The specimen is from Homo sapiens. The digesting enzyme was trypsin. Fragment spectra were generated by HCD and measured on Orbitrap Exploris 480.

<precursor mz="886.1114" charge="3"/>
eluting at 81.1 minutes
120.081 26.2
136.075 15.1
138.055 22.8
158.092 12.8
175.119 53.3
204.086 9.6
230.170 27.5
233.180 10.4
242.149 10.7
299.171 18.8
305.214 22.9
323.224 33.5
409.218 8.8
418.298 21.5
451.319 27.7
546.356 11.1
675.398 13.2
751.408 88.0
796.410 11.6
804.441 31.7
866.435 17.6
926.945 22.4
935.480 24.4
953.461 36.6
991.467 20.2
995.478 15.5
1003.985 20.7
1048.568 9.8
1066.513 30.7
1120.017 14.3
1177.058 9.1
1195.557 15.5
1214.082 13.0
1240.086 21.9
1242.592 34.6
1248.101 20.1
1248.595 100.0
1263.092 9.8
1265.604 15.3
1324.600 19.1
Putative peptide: (+304.21)-LQEEMLQREEAEN(+0.98)TLQSFR
ID confidence: 99%
Alternative assignments: nothing close
Mass error: -0.4 ppm
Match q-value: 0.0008
Protein match: Vimentin (VIM, P08670)
Residues: 189-207
Protein's organism: Homo sapiens
Precursor neutral mass: 2655.312 Da
Explained peaks: [(120.081, "immonium F"), (158.092, "y1-NH3"), (175.119, "y1"), (242.149, "int. LQ"), (305.214, "intact tag"), (409.218, "y3"), (418.298, "b1"), (546.356, "b2"), (675.398, "b3"), (751.408, "y6"), (804.441, "b4"), (866.435, "y7"), (926.945, "y15++"), (935.480, "b5"), (953.461, "b13++"), (991.467, "y16++"), (995.478, "y8"), (1003.985, "b14++"), (1048.568, "b6"), (1066.513, "y9"), (1120.017, "y18++"), (1195.557, "y10"), (1324.600, "y11")]